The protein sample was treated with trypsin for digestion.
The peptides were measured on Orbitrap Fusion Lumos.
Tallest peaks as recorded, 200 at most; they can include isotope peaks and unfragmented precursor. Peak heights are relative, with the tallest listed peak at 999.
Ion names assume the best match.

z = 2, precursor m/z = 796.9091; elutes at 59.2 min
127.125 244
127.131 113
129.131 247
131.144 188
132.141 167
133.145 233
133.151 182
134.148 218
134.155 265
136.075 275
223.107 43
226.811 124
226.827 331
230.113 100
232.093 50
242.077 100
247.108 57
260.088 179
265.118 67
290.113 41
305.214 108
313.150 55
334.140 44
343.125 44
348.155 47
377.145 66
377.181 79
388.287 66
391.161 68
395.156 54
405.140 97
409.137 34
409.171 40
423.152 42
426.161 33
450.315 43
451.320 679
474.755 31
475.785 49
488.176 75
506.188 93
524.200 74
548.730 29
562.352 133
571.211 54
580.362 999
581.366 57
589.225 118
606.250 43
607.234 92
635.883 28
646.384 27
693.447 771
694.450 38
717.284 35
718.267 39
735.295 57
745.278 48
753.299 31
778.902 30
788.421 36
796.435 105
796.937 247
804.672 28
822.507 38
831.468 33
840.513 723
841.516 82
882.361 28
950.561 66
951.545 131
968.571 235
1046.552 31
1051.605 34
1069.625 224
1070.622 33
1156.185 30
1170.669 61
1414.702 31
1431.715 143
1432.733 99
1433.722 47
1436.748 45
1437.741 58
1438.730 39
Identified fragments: 451.320 [y1 +K(+304.21)], 580.362 [y2 +E], 693.447 [y3 +I], 840.513 [y4 +F], 968.571 [y5 +Q], 1069.625 [y6 +T], 1170.669 [y7 +T], 260.088 [b3 +DGS], 423.152 [b4 +Y], 524.200 [b5 +T], 753.299 [b7 +TQ], 562.352 [y2-H2O], 822.507 [y4-H2O], 950.561 [y5-H2O], 951.545 [y5-NH3], 475.785 [y5-H2O++], 1051.605 [y6-H2O], 242.077 [b3-H2O], 405.140 [b4-H2O], 506.188 [b5-H2O], 607.234 [b6-H2O], 735.295 [b7-H2O], 882.361 [b8-H2O], 232.093 [a3], 395.156 [a4], 230.113 [internal TQ], 247.108 [internal YT-H2O], 265.118 [internal YT], 377.181 [internal TQF], 409.171 [internal GSYT], 136.075 [imm Y], 305.214 [cleaved tag], 127.125 [tag reporter], 127.131 [tag reporter], 129.131 [tag reporter], 131.144 [tag reporter], 132.141 [tag reporter], 133.145 [tag reporter], 133.151 [tag reporter], 134.148 [tag reporter], 134.155 [tag reporter], 581.366 [y2 iso1], 694.450 [y3 iso1], 841.516 [y4 iso1], 1070.622 [y6 iso1]
Sequences that fit:
- DGSYTTQFIEK(+304.21)	99%
Modified residues: a TMTpro tag on K11 | Elemental formula: C65[13C]7H110N14[15N]2O24 | Error: -1.1 ppm | Matched intensity: 75% | Precursor neutral mass: 1591.804 Da | Residues whose order the peaks leave open: D1-S3